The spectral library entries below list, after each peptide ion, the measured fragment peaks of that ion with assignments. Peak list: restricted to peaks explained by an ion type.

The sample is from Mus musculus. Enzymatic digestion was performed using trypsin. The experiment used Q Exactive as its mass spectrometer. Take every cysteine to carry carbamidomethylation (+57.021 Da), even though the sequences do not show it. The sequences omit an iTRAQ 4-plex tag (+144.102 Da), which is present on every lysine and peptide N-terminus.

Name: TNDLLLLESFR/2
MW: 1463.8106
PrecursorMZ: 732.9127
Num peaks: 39
120.081 14 imm. F
145.108 23 intact tag
158.092 10 y1-NH3
175.119 35 y1
199.181 5 LL-CO internal
207.113 8 SF-CO internal
218.162 21 a1
227.175 11 LL internal
235.108 4 SF internal
243.134 4 LE internal
246.157 15 b1
305.161 8 y2-NH3
322.187 6 y2
340.259 5 LLL internal
342.203 4 DLL internal
343.161 8 NDL internal
356.217 3 LLE internal
360.200 9 b2
392.192 8 y3-NH3
409.219 33 y3
456.246 5 NDLL internal
457.216 4 b3-H2O
475.227 100 b3
521.235 4 y4-NH3
538.262 10 y4
560.317 6 a4
588.311 40 b4
634.318 4 y5-NH3
651.346 19 y5
673.401 3 a5
701.395 36 b5
723.909 4 precursor-H2O++
764.430 28 y6
814.481 16 b6
877.514 33 y7
990.599 53 y8
1105.627 12 y9
1202.644 4 y10-NH3
1219.668 29 y10
Conf.: 0.99

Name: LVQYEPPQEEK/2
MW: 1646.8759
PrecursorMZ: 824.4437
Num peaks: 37
136.076 4 imm. Y
145.108 36 intact tag
226.118 7 PQ internal
227.103 3 EP internal
228.134 5 VQ internal
230.198 15 a1
258.193 40 b1
291.214 34 y1
292.129 2 QY internal
293.113 4 YE internal
323.170 9 PPQ internal
329.266 4 a2
355.160 7 PQE internal
357.261 25 b2
402.246 7 y2-H2O
420.256 19 y2
436.235 5 y6++
452.213 13 EPPQ internal
457.325 10 a3
485.320 49 b3
531.289 8 y3-H2O
549.298 13 y3
581.258 9 PPQEE internal
620.390 8 a4
648.383 11 b4
659.346 5 y4-H2O
660.333 12 y4-NH3
677.358 8 y4
749.433 2 a5
756.403 3 y5-H2O
774.411 50 y5
777.424 8 b5
853.457 7 y6-H2O
871.464 100 y6
982.497 12 y7-H2O
1000.508 3 y7
1163.579 3 y8
Conf.: 0.99